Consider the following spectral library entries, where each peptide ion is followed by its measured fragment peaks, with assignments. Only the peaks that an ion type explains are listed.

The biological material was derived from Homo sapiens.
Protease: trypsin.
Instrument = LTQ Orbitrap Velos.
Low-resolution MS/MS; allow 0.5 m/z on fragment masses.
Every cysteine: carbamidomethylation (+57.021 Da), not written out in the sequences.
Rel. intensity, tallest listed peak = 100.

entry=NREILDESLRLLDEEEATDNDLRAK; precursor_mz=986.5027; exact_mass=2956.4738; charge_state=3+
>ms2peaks
> [487.30, 25] = y4
> [488.34, 6] = y4 isotope
> [698.18, 5] = y6-H2O
> [716.37, 9] = y6
> [726.94, 10] = b12++
> [741.25, 31] = b6
> [742.36, 12] = b6 isotope
> [784.59, 100] = b13++
> [849.15, 5] = b14++
> [870.38, 5] = b7
> [914.16, 16] = b23+++ or y8-H2O
> [932.27, 12] = y8
> [938.20, 34] = b24+++
> [944.03, 72] = y16++
> [969.12, 19] = b16-H2O++
> [978.02, 4] = b16++
> [1044.80, 11] = y18++
> [1100.12, 20] = y19-H2O++
> [1108.89, 15] = y19++
> [1121.48, 31] = b19++
> [1132.53, 4] = y10
> [1236.22, 79] = b21++
> [1279.67, 5] = y22++
> [1335.03, 3] = y23-H2O++
> [1343.97, 4] = y23++
> [1372.59, 14] = y12-H2O
> [1373.66, 7] = y12-H2O isotope
> [1390.49, 16] = y12
> [1391.60, 12] = y12 isotope
ID confidence: almost certain